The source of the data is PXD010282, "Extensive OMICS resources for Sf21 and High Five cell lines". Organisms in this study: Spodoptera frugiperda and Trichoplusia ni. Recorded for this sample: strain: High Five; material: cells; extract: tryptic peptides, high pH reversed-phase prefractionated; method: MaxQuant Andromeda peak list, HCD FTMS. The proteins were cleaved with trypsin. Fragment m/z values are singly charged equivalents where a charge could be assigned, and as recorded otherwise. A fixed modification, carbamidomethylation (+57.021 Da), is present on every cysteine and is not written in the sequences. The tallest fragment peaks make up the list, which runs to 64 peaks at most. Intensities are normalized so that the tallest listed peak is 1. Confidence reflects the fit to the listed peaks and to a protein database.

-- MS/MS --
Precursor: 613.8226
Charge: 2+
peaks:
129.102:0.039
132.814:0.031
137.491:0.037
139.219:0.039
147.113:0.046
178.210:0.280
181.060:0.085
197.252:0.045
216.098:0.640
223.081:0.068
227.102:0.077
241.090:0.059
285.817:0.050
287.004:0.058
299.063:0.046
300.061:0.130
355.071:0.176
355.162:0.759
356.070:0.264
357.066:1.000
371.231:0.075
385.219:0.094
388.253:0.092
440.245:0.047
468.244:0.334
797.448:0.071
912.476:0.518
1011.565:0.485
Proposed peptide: SQVDALEVTHK 99%
Modified residues: none
Error: +0.3 ppm
Share of listed intensity explained: 25%
Backbone bonds with an ion: 5 of 10
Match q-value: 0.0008
From protein: Uncharacterized abhydrolase domain-containing protein DDB_G0269086-like (LOC113499605, A0A7E5W617)
Location: 410-420
Precursor neutral mass: 1225.631 Da
Ion assignments: [(129.102, "y1-H2O+"), (147.113, "y1+"), (216.098, "b2+"), (385.219, "y3+"), (797.448, "y7+"), (912.476, "y8+")]